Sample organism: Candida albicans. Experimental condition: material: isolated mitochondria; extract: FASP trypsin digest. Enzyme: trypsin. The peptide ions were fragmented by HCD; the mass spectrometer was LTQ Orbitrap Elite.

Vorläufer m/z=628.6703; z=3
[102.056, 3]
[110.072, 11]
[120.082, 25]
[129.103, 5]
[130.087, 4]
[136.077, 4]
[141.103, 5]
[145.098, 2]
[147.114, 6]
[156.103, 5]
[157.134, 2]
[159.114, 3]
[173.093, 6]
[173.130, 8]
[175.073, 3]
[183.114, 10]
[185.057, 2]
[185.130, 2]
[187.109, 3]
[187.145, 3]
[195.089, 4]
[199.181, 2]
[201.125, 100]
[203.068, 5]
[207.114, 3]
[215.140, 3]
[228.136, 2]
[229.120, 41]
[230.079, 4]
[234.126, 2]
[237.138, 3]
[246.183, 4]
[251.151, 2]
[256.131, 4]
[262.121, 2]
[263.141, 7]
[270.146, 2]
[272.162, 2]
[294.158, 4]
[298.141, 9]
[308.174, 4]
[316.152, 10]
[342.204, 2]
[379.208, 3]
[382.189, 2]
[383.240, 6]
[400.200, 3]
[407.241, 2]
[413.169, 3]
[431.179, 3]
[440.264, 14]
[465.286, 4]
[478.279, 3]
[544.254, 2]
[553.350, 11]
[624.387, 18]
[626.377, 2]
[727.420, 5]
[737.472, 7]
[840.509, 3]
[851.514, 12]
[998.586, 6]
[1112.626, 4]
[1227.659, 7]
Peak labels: y(1) 147.11; y(2) 246.18; y(3) 383.24; y(4) 440.26; y(5) 553.35; y(6) 624.39; y(7) 737.47; y(8) 851.51; y(9) 998.59; y(10) 1112.63; y(11) 1227.66; b(2) 229.12; b(3) 342.20; y(1)-H2O 129.10; y(1)-NH3 130.09; a(2) 201.13; internal LA-CO 157.13; internal DS-CO 175.07; internal DS-H2O 185.06; internal LA 185.13; internal GH 195.09; internal DS 203.07; internal NL 228.14; internal DN 230.08; internal NF-CO 234.13; internal HV 237.14; internal NF 262.12; internal GHV 294.16; internal LDS-H2O 298.14; internal LGH 308.17; internal LDS 316.15; internal LGHV 407.24; internal DSLD 431.18; H immonium 110.07; F immonium 120.08
Peptide call: DLLDSLDNFNLALGHVK (0.99)
PTMs: none
Chemical formula: C84H134N22O27
Share of listed intensity explained: 76%
Cleavages seen: 13 of 16
Source protein: GrpE protein homolog (MGE1, Q5A9E1)
Position in protein: 133-149
Neutral mass: 1882.989 Da